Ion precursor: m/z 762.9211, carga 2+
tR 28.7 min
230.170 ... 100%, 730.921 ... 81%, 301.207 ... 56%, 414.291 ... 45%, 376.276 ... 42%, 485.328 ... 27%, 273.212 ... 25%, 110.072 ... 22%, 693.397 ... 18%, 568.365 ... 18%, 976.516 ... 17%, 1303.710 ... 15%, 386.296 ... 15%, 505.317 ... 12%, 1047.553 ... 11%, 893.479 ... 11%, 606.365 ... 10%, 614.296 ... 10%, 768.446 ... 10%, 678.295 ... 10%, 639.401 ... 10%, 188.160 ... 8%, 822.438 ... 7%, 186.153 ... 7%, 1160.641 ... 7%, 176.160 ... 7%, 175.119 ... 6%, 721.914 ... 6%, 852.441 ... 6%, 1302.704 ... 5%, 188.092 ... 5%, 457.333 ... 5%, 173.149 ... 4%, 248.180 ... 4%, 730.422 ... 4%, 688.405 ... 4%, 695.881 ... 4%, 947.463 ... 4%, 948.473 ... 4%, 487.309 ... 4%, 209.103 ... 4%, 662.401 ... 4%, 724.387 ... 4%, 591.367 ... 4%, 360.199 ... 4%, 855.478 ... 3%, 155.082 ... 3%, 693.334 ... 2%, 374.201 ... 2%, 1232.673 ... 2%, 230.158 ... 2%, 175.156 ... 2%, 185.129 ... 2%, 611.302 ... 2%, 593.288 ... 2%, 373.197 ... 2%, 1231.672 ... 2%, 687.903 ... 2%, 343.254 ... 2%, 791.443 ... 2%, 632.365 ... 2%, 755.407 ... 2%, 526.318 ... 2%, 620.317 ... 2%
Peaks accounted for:
  376.276 y(1) +K(+229.16)
  505.317 y(2) +E
  606.365 y(3) +T
  693.397 y(4) +S
  822.438 y(5) +E
  893.479 y(6) +A
  301.207 b(1) +(+229.16)-A
  414.291 b(2) +L
  485.328 b(3) +A
  632.365 b(4) +M(+15.99)
  487.309 y(2)-H2O
  976.516 y(7)-CH4SO
  1047.553 y(8)-CH4SO
  1160.641 y(9)-CH4SO
  568.365 b(4)-CH4SO
  639.401 b(5)-CH4SO
  768.446 b(6)-CH4SO
  855.478 b(7)-CH4SO
  273.212 a(1)
  386.296 a(2)
  457.333 a(3)
  730.921 precursor-CH4SO++
  230.170 cleaved tag
Candidates, best first:
  (+229.16)-ALAM(+15.99)AESTEK(+229.16) | 99%
Mods: a TMT 6/10/11-plex tag on the N-terminus, oxidation on M4 and a TMT 6/10/11-plex tag on K10; Chemical formula: C59[13C]8H115N13[15N]2O22S; Precursor error: +0.4 ppm; Matched intensity: 74%; Backbone bonds with an ion: 9 of 9; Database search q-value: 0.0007; Protein: E3 ubiquitin-protein ligase HUWE1 (Huwe1, Q7TMY8); Position in protein: 2163-2172; Taxon: Mus musculus; Measured neutral mass: 1523.828 Da; Order not fixed by the main ion series: none

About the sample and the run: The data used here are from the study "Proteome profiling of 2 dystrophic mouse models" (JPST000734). The material is from Mus musculus. Sample details: strain: C57BL/6 background; material: tibialis anterior muscle; health: mixed: healthy and Duchenne muscular dystrophy models; multiplexed genotypes: wild type, mdx, mdx52 (3 mice each); fraction: IEF fraction 56. Digestion of the proteins employed trypsin. The mass spectrometer used was Q Exactive, with HCD as the fragmentation method.